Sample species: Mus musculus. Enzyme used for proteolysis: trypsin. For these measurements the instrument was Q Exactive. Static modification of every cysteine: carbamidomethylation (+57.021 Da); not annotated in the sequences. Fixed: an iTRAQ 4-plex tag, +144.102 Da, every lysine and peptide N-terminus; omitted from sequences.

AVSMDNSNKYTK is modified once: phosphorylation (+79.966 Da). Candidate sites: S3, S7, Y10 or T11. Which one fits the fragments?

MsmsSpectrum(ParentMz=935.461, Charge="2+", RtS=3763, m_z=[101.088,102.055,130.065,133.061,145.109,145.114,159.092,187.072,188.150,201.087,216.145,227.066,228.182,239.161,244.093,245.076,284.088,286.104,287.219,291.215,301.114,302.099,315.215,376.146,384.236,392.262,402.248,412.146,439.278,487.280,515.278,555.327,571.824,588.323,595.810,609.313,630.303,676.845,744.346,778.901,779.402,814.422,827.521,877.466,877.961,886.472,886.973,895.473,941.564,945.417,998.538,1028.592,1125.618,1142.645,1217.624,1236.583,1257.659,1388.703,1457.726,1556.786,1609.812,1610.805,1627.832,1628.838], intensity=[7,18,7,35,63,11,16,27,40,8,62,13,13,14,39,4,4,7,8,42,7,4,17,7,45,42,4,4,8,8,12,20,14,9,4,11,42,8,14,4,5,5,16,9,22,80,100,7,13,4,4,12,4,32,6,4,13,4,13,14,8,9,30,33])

The answer is S3, corresponding to AVS(+79.97)MDNSNKYTK. On the basis of y7^2 at 571.824, y7 at 1142.645 and y8 at 1257.659, the site that fits is S3, not S7. The fragment evidence, y3 at 555.327, y4 at 827.521 and y7 at 1142.645, agrees with S3 but not with Y10. y2 at 392.262, y3 at 555.327 and y7 at 1142.645 will fit S3 but will not fit T11.

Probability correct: 99%
Fragment matches: 291.22 y1; 392.26 y2; 555.33 y3; 827.52 y4; 941.56 y5; 1028.59 y6; 1142.65 y7; 571.82 y7^2; 1257.66 y8; 1388.70 y9; 216.15 b1; 315.22 b2; 1125.62 y7-NH3; 1457.73 y10-H3PO4; 1556.79 y11-H3PO4; 778.90 y11-H3PO4^2; 384.24 b3-H3PO4; 515.28 b4-H3PO4; 630.30 b5-H3PO4; 744.35 b6-H3PO4; 945.42 b8-H3PO4; 1217.62 b9-H3PO4; 609.31 b9-H3PO4^2; 188.15 a1; 287.22 a2; 886.47 parent-H3PO4^2; 588.32 int NSNK; 145.11 whole tag; 779.40 y11-H3PO4^2 13C; 886.97 parent-H3PO4^2 13C